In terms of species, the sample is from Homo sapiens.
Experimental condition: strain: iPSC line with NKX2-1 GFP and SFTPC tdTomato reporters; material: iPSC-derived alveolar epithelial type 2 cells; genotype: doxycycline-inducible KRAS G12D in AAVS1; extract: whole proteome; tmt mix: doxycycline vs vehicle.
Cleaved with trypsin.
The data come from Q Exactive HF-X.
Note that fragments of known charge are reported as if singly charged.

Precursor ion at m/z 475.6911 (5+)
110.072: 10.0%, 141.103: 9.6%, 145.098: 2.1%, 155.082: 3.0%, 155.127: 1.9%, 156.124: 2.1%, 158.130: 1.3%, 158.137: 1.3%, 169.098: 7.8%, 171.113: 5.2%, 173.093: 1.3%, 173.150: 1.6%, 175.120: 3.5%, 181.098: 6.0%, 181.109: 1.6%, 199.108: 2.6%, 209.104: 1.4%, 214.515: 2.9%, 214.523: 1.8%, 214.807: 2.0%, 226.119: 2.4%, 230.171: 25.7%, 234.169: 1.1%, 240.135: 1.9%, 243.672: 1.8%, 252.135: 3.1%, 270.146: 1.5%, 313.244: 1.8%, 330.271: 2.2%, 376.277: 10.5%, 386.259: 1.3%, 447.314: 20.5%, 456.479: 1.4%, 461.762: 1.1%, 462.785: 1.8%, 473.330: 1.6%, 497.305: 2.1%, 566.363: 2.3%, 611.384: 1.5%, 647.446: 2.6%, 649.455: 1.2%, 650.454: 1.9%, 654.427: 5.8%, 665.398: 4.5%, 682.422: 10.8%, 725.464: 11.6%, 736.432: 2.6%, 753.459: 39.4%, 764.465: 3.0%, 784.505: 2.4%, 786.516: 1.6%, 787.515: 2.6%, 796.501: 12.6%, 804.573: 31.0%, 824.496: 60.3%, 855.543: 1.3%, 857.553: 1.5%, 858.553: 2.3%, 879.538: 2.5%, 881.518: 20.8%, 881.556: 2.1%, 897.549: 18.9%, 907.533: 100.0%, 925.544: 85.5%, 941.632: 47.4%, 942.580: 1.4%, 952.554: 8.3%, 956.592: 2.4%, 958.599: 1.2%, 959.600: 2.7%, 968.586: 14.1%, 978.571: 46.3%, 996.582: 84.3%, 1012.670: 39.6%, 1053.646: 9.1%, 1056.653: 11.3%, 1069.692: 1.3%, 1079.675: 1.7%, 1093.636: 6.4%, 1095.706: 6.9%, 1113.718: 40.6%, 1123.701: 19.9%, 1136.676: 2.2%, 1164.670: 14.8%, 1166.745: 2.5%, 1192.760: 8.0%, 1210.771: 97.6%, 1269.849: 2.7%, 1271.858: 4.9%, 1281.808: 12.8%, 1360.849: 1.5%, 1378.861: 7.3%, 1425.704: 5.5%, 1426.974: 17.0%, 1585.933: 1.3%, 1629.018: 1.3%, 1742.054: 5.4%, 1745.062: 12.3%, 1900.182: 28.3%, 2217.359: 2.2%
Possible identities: {"(tmt)-RGAPAAATAPAPTAHK(tmt)AK(tmt)": "almost certain"}
PTMs: a TMT 6/10/11-plex tag on the N-terminus, a TMT 6/10/11-plex tag on K16 and a TMT 6/10/11-plex tag on K18; Chemical formula: C97[13C]12H183N28[15N]3O27; Precursor error: -0.9 ppm; Share of listed intensity explained: 81%; Backbone bonds with an ion: 14 of 17; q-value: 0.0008; Source protein: Histone H1.10 (H1-10, Q92522)
Explained peaks: Imm-H 110.072, internal AP-CO 141.103, internal AT-CO 145.098, internal AT-H2O 155.082, internal AP 169.098, internal PT-CO 171.113, internal AT 173.093, internal PT-H2O 181.098, internal AH-CO 181.109, internal PT 199.108, internal AH 209.104, internal GAP 226.119, intact tag 230.171, internal APA 240.135, internal TAP-H2O 252.135, internal TAP 270.146, y1 376.277, y2 447.314, b3-NH3 497.305, internal AHK(tmt) 566.363, b4 611.384, a5 654.427, b5-NH3 665.398, b5 682.422, a6 725.464, b6-NH3 736.432, b6 753.459, internal PTAHK(tmt) 764.465, a7 796.501, y3 804.573, b7 824.496, a8 897.549, b8-H2O 907.533, b8 925.544, y4 941.632, a9 968.586, b9-H2O 978.571, b9 996.582, y5 1012.670, b10 1093.636, y6-H2O 1095.706, y6 1113.718, a11 1136.676, b11 1164.670, y7-H2O 1192.760, y7 1210.771, y8 1281.808, y9-H2O 1360.849, y9 1378.861